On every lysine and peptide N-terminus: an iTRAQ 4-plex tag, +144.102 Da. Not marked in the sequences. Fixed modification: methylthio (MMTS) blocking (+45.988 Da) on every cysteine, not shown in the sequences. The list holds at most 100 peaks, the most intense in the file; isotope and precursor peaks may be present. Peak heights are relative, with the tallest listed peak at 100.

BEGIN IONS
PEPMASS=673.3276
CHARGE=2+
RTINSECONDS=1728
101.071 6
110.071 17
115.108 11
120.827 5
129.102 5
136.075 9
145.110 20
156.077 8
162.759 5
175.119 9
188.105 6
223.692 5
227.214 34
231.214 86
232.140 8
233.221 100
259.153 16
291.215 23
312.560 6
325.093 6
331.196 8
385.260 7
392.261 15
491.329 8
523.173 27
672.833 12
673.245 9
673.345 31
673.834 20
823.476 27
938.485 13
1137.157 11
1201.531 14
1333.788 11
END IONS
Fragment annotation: y1 (291.215); y2 (392.261); y3 (491.329); y6 (823.476); b1 (259.153); b3 (523.173); imm Q (101.071); whole tag (145.110); tag reporter (115.108)
ID: NCDGFQVTK [0.99]
Modified residues: only the fixed ones
Formula: C51[13C]6H92N14[15N]2O17S2
Monoisotopic mass: 1344.6410 Da
Share of listed intensity explained: 26%
Backbone bonds with an ion: 5 of 8
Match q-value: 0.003
Observed mass: 1344.641 Da

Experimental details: Species in the dataset: Triticum aestivum and Triticum turgidum subsp. durum. Sample details: material: wholemeal flour (grain); extract: total extractable protein (50% 1-propanol, Tris-HCl, DTT), tryptic peptides; itraq mix: control cultivar (114, 116) and ATI-silenced line (115, 117). Enzyme: trypsin. Acquired on Q Exactive HF.